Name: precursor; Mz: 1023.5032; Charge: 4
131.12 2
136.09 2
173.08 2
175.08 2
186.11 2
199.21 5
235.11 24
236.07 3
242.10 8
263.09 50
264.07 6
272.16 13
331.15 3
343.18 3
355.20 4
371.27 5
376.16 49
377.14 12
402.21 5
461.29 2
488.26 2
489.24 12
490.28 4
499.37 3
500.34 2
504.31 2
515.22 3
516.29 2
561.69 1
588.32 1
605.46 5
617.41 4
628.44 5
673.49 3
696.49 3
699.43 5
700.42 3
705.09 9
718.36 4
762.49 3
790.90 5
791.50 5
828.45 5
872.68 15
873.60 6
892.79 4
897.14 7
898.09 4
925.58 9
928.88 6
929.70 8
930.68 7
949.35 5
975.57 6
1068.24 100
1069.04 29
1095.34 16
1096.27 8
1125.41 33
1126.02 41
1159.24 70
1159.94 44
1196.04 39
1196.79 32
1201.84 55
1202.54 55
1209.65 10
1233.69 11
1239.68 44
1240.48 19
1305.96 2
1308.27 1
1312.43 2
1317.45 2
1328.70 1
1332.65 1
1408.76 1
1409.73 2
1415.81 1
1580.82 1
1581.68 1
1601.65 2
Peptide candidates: {"DFIIQTGDPTGTGRGGESIFGQLYGDQASFFEAEKVPR": "99%"}
Mods: none | Theoretical neutral mass: 4089.9708 Da | Cleavages seen: 19 of 37 | From protein: Peptidyl-prolyl cis-trans isomerase-like 4 (Ppil4, Q9CXG3) | Protein positions: 48-85 | Organism: Mus musculus
Annotation: 136.09 (imm(Y)) | 175.08 (y1) | 235.11 (a2) | 263.09 (b2) | 272.16 (y2) | 371.27 (y3) | 376.16 (b3) | 377.14 (b3 isotope) | 488.26 (y8(2+)) | 489.24 (b4) | 490.28 (b4 isotope) | 499.37 (y4) | 605.46 (y10(2+)) | 617.41 (b5) | 628.44 (y5) | 699.43 (y6) | 705.09 (y12(2+)) | 718.36 (b6) | 790.90 (y14(2+)) | 828.45 (y7) | 872.68 (y15(2+) or y24-17(3+)) | 928.88 (y16(2+)) | 975.57 (y8) | 1068.24 (y30(3+)) | 1095.34 (y19(2+)) | 1125.41 (y32(3+)) | 1159.24 (y33(3+)) | 1201.84 (y34(3+)) | 1209.65 (y10) | 1233.69 (y35-17(3+) or y35-18(3+)) | 1239.68 (y35(3+))

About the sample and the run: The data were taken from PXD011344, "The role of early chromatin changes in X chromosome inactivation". Source species: Mus musculus. Digestion enzyme: trypsin. Spectra were acquired by HCD fragmentation; the instrument was Orbitrap Fusion. Expect fragment mass errors of up to 0.5 m/z.